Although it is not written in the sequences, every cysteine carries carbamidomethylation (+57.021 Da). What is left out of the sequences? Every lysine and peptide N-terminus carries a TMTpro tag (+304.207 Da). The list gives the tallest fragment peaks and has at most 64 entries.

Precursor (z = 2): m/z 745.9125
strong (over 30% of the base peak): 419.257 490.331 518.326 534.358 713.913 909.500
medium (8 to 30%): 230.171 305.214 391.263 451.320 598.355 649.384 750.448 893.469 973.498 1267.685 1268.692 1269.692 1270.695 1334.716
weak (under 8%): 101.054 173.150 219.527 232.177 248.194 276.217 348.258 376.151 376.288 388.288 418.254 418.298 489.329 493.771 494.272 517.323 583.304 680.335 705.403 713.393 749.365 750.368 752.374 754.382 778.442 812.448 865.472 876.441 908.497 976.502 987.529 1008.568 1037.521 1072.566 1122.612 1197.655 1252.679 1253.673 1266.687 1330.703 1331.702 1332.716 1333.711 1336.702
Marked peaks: 451.320 (y1); 598.355 (y2); 876.441 (y4); 973.498 (y5); 1072.566 (y6); 419.257 (b1); 518.326 (b2); 778.442 (b4); 893.469 (b5); 534.358 (y2-CH4SO); 649.384 (y3-CH4SO); 812.448 (y4-CH4SO); 909.500 (y5-CH4SO); 1008.568 (y6-CH4SO); 976.502 (b6-CH4SO); 391.263 (a1); 490.331 (a2); 750.448 (a4); 865.472 (a5); 713.913 (precursor-CH4SO²⁺); 376.151 (int(PYD)); 305.214 (intact tag)
Best match: NVPYDM[Oxidation]K
Estimated confidence: 99%
Formula: C54[13C]14H109N11[15N]4O19S | Monoisotopic mass: 1489.8096 Da | Precursor error: +0.6 ppm | Share of listed intensity explained: 68% | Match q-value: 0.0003 | Order taken from the database: none

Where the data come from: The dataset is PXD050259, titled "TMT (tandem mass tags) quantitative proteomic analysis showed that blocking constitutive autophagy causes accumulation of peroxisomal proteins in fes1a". Derived from Arabidopsis thaliana. The sample: material: seedlings; medium: MS solid medium. Proteolytic enzyme: trypsin. Precursors were fragmented using HCD; instrument: Q Exactive HF.